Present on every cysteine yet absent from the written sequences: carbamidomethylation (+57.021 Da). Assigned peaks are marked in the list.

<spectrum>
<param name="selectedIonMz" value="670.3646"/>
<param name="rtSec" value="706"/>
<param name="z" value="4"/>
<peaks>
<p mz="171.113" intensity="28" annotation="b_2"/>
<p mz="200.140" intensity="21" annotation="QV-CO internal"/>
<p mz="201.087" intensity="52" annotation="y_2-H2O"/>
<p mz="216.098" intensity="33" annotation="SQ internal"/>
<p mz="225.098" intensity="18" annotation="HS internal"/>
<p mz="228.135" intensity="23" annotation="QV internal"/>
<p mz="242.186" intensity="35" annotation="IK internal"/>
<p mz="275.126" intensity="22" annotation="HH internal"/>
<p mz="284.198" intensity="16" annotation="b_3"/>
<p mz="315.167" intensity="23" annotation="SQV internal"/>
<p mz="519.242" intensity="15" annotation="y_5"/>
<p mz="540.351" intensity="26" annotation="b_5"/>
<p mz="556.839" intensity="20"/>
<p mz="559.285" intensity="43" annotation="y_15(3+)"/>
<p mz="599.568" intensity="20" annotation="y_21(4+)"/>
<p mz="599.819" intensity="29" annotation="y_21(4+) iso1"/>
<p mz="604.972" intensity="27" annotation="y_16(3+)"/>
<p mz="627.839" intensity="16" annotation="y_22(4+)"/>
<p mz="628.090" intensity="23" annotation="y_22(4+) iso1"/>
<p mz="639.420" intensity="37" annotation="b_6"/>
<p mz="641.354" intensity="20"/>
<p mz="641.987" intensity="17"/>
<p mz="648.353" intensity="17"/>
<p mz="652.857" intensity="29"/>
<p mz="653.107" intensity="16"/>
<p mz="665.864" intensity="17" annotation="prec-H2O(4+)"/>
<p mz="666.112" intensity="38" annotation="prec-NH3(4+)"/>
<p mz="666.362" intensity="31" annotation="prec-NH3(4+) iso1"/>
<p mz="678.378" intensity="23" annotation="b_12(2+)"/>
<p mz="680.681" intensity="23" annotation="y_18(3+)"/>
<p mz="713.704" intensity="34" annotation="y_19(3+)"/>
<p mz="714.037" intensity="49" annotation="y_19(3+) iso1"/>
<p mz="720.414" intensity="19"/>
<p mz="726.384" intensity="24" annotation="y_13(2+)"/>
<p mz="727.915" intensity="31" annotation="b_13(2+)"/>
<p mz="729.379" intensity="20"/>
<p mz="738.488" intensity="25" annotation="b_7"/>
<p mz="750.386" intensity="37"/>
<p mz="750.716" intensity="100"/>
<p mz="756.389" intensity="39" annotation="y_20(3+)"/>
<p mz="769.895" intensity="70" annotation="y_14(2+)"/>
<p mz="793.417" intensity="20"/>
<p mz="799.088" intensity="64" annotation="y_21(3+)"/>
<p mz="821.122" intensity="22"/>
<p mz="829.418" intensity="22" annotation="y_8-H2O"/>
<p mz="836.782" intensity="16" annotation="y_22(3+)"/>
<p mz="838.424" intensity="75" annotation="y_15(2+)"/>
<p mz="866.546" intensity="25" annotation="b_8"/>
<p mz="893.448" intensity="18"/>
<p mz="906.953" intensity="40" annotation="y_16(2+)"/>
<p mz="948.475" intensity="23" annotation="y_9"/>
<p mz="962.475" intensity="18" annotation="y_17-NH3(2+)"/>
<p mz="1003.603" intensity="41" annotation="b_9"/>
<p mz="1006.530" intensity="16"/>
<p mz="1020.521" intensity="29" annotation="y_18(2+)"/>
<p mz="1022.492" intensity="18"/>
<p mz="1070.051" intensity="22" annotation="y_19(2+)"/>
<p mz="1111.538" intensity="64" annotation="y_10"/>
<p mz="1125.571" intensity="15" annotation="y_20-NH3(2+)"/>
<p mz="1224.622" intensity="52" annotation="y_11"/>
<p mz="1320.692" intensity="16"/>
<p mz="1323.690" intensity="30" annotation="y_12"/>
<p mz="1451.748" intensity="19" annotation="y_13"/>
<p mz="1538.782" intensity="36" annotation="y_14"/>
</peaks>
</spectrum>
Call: GLIKQVVQHHSQVIYTRATKGDEA
Conf.: 99%
Mods: none
Mass error: -0.3 ppm
Explained intensity: 79%
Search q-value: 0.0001
Species: Drosophila melanogaster
Neutral mass: 2677.429 Da

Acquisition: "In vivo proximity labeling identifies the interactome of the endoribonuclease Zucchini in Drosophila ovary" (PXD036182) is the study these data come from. organism=Drosophila melanogaster. Recorded for this sample: material: ovary; genotype: transgenic Zucchini-TurboID; treatment: bait: Zucchini-TurboID; extract: streptavidin-enriched biotinylated peptides. The enzyme used for digestion was trypsin. For these measurements the instrument was Orbitrap Eclipse and fragmentation was done by HCD.